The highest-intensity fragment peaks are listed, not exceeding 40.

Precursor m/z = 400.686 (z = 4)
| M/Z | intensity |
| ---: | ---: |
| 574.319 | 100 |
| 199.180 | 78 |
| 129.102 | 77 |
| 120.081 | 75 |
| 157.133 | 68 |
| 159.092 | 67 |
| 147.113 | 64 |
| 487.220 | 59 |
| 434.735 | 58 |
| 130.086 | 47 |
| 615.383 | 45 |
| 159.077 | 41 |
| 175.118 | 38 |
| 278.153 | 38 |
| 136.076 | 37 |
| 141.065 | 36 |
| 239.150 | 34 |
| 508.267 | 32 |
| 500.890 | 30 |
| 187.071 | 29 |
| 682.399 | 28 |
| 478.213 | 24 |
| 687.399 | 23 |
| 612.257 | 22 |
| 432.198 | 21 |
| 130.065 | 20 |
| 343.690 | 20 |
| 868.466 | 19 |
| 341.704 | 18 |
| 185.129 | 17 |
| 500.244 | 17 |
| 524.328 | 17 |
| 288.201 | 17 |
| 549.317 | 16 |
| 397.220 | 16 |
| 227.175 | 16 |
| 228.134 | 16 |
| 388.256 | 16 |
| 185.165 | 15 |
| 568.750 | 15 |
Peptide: VREDSDRDYWMK
Conf.: confident
Runners-up: none
Mods: none; Chemical formula: C68H102N20O23S; Calculated monoisotopic mass: 1598.7147 Da; Backbone bonds with an ion: 6 of 11; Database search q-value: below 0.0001; From protein: ATP-dependent Clp protease proteolytic subunit (clpP, A0ABY0URJ3); Residues: 196-207; Measured neutral mass: 1598.715 Da; Residues whose order the peaks leave open: R2-D4, S5-D8
Ions assigned: 129.102: y1-H2O, 120.081: b2-NH3(2+), 159.092: immonium W, 147.113: y1, 487.220: b8(2+), 130.086: y1-NH3, 278.153: y2, 136.076: immonium Y, 239.150: b2-NH3, 500.890: y11(3+), 478.213: b8-H2O(2+), 500.244: b4, 568.750: b9(2+)

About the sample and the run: The sample was taken from Maribacter sp. MAR_2009_72. Cells pelleted, bead-beating lysis, short SDS-PAGE run, in-gel trypsin digestion, C18 desalting; EASY-nLC 1200 with self-packed C18 column, 85 min gradient, Q Exactive HF data-dependent top 15 acquisition, label-free quantification. Recorded for this sample: strain: MAR_2009_72 (DSM 29384); material: cells; medium: HaHa_100V with 0.3 g/L casamino acids; treatment: galactose; dose: 2 g/L; time: harvest at OD600 0.25. The digestion used trypsin. Measured on Q Exactive HF (HCD).